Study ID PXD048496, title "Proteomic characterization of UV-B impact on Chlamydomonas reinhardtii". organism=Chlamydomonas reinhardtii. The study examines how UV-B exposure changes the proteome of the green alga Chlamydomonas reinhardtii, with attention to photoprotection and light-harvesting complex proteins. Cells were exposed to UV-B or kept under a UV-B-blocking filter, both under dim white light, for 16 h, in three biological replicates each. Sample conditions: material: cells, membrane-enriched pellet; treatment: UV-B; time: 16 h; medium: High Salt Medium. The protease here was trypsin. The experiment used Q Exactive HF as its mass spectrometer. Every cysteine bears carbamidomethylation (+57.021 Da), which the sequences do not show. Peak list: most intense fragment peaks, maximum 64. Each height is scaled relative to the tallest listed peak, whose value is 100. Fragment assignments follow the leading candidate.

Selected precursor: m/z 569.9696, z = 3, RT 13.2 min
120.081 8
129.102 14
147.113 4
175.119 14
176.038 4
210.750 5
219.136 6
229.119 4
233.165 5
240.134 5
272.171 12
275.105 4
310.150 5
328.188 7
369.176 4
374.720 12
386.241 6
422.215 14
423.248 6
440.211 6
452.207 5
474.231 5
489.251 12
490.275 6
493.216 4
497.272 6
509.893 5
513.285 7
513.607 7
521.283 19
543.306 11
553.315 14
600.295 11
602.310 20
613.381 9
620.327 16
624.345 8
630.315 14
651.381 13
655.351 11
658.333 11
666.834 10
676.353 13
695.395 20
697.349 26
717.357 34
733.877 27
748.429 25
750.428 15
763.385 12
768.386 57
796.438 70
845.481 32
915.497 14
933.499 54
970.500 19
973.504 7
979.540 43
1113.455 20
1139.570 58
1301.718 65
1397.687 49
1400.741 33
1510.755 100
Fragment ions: 175.119 is y1, 272.171 is y2, 490.275 is y8 2+, 613.381 is y5, 676.353 is y11 2+, 733.877 is y12 2+, 750.428 is y6, 979.540 is y8, 1139.570 is y9
Suggested sequence: AAVDLVCTQHNKVPR - secure, 99%
Mods: only the fixed ones
Elemental formula: C72H122N24O22S
Error: -1.0 ppm
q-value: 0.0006
Organism: Chlamydomonas reinhardtii
Observed mass: 1706.887 Da